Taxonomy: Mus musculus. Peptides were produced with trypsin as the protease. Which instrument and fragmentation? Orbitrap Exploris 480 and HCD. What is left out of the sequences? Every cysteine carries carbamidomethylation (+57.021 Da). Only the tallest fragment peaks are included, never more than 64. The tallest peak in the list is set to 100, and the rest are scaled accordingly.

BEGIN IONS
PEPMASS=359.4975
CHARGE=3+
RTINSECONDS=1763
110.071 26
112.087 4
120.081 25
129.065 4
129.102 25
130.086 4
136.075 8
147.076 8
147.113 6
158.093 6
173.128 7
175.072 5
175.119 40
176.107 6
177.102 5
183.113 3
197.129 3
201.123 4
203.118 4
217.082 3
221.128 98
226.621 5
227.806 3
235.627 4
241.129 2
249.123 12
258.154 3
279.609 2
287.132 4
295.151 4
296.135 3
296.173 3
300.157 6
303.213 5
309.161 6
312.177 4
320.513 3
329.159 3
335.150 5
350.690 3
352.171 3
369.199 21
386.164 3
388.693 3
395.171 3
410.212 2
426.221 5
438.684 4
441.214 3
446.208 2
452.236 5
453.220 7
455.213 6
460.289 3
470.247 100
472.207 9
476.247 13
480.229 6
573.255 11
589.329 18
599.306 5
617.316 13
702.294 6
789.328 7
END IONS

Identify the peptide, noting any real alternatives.
LSSSETHCR, 99%

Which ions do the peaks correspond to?
110.071 -> H immonium; 112.087 -> R-NH3 immonium; 158.093 -> y1-NH3; 173.128 -> a2; 175.119 -> y1; 183.113 -> b2-H2O; 201.123 -> b2; 287.132 -> y4^2+; 335.150 -> y2; 386.164 -> y6-H2O^2+; 395.171 -> y6^2+; 438.684 -> y7^2+; 472.207 -> y3; 573.255 -> y4; 702.294 -> y5; 789.328 -> y6

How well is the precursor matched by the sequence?
Calculation gives m/z 359.4978, hence an error of -0.9 ppm.

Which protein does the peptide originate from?
UPF3 regulator of nonsense transcripts homolog A (Yeast) (Upf3a, Q3ULJ3), residues 25 to 33 (other genes whose proteins hold it: 1).